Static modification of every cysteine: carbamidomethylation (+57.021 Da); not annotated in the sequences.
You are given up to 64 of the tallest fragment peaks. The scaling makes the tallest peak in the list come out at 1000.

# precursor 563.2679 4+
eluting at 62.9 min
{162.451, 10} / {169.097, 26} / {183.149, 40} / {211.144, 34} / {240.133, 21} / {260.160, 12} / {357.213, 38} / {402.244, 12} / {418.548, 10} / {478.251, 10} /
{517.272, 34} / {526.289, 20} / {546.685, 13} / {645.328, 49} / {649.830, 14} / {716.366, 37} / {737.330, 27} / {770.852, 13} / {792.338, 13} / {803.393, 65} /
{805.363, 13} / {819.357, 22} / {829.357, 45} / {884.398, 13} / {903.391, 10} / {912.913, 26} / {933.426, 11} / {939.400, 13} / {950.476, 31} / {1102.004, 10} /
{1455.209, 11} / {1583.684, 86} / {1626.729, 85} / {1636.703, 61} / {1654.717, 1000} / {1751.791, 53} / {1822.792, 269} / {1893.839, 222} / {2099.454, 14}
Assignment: DSKWQNVHFHCSGAPAAPLQ (prob. 0.90)
Elemental formula: C99H144N30O29S; Error: -0.5 ppm; Backbone bonds with an ion: 7 of 19; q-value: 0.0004; Measured neutral mass: 2249.042 Da; Residues the ladder does not order: D1-Q5, N6-G13, L19-Q20
Annotation: {"260.160": "y2 +LQ", "357.213": "y3 +P", "803.393": "y15^2", "1583.684": "b13", "792.338": "b13^2", "1654.717": "b14 +A", "1751.791": "b15 +P", "1822.792": "b16 +A", "1893.839": "b17 +A", "1636.703": "b14-H2O", "819.357": "b14-NH3^2", "903.391": "b16-NH3^2", "1626.729": "a14", "169.097": "AP internal", "183.149": "PL-CO internal", "211.144": "PL internal", "240.133": "APA internal"}

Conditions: The origin of the sample is Carassius carassius. The sample: material: brain; extract: phosphopeptides (TiO2 enrichment). Protease: trypsin. Instrument: Q Exactive.